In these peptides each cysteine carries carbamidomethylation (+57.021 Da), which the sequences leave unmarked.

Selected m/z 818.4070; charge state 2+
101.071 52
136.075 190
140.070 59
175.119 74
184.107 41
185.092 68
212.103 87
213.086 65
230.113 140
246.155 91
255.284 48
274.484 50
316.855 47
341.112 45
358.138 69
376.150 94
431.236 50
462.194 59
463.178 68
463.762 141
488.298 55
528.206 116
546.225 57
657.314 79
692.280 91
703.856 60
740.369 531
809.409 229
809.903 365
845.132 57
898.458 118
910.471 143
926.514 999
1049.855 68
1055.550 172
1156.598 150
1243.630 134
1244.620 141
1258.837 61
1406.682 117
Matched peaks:
y1: 175.119
y2: 246.155
y3: 488.298
y7: 926.514
y7++: 463.762
y8: 1055.550
y9: 1156.598
y10: 1243.630
y11: 1406.682
y11++: 703.856
b2: 230.113
b2-H2O: 212.103
b2-NH3: 213.086
b3-NH3: 376.150
b4-H2O: 462.194
b4-NH3: 463.178
b6-H2O: 692.280
a1: 101.071
prec-H2O++: 809.409
prec-NH3++: 809.903
Imm-Y: 136.075
Possible peptides:
1) QTYSTEPNNLK[+114.0429]AR [very strong]
Calculated mass: 1634.8012 Da; Mass error: -1.1 ppm; Share of listed intensity explained: 65%; Cleavages seen: 8 of 12; From protein: Large ribosomal subunit protein eL28 (RPL28, P46779); Protein positions: 23-35; Organism: Homo sapiens; Measured neutral mass: 1634.799 Da

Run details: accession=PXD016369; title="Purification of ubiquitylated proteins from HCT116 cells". Taxonomy: Homo sapiens. Recorded for this sample: strain: HCT116; material: cells; health: colon carcinoma; treatment: untreated; dose: 0 M; time: 0 min; extract: di-Gly peptide enrichment of TUBE-captured ubiquitylated proteins. Proteolytic enzyme: trypsin. MS instrument: Q Exactive.